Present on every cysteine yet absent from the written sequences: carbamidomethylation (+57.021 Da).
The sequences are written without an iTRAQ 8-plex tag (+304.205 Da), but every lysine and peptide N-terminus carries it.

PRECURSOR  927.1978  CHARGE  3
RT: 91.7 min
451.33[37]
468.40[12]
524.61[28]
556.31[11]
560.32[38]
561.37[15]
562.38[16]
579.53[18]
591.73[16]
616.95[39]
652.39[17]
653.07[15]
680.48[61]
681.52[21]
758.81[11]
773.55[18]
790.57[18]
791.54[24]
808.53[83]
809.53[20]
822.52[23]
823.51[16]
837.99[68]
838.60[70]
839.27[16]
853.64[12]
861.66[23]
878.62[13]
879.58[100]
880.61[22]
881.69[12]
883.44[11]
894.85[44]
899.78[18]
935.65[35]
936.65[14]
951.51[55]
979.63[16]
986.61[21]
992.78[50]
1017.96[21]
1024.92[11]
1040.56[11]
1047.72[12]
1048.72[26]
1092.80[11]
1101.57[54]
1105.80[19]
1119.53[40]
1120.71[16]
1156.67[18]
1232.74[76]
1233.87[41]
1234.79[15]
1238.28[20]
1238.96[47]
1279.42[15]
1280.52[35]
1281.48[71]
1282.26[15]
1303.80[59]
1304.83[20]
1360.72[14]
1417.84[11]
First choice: M(+15.99)ADAIILAIAGGQELLAQTQK
Confidence: 99%
Modified residues: oxidation on M1
Chemical formula: C108[13C]14H211N31[15N]2O37S
Monoisotopic mass: 2778.5775 Da
Matched intensity: 62%
Bond coverage: 15 of 20
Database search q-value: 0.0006
Protein match: Protein transport protein Sec31A (Sec31a, Q9Z2Q1)
Order not shown by the fragments: M1-I5, A8-I9
Interpreted peaks:
451.33[37] (y1+)
468.40[12] (unknown)
524.61[28] (unknown)
556.31[11] (unknown)
560.32[38] (unknown)
561.37[15] (unknown)
562.38[16] (y2-NH3+)
579.53[18] (y2+)
591.73[16] (unknown)
616.95[39] (unknown)
652.39[17] (b10++)
653.07[15] (unknown)
680.48[61] (y3+)
681.52[21] (y3+ isotope)
758.81[11] (unknown)
773.55[18] (b13++)
790.57[18] (y4-H2O+)
791.54[24] (y4-NH3+)
808.53[83] (y4+)
809.53[20] (y4+ isotope)
822.52[23] (b5+)
823.51[16] (b5+ isotope)
837.99[68] (b14++)
838.60[70] (unknown)
839.27[16] (unknown)
853.64[12] (unknown)
861.66[23] (unknown)
878.62[13] (unknown)
879.58[100] (y5+)
880.61[22] (y5+ isotope)
881.69[12] (unknown)
883.44[11] (unknown)
894.85[44] (b15++)
899.78[18] (unknown)
935.65[35] (b6+)
936.65[14] (b6+ isotope)
951.51[55] (b16++)
979.63[16] (y16++)
986.61[21] (b17++)
992.78[50] (y6+)
1017.96[21] (unknown)
1024.92[11] (unknown)
1040.56[11] (unknown)
1047.72[12] (unknown)
1048.72[26] (b7+)
1092.80[11] (unknown)
1101.57[54] (b19++)
1105.80[19] (y7+)
1119.53[40] (unknown)
1120.71[16] (unknown)
1156.67[18] (unknown)
1232.74[76] (b9+)
1233.87[41] (b9+ isotope)
1234.79[15] (y8+)
1238.28[20] (unknown)
1238.96[47] (unknown)
1279.42[15] (unknown)
1280.52[35] (unknown)
1281.48[71] (unknown)
1282.26[15] (unknown)
1303.80[59] (b10+)
1304.83[20] (b10+ isotope)
1360.72[14] (b11+)
1417.84[11] (b12+)

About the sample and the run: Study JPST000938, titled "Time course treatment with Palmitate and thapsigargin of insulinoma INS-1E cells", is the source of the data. Sample organism: Rattus rattus. Conditions of this sample: material: INS-1E insulinoma cells; strain: INS-1E. The protease used was trypsin. Measured on LTQ Orbitrap Velos (CID). The fragment scans are low resolution (about ±0.5 m/z).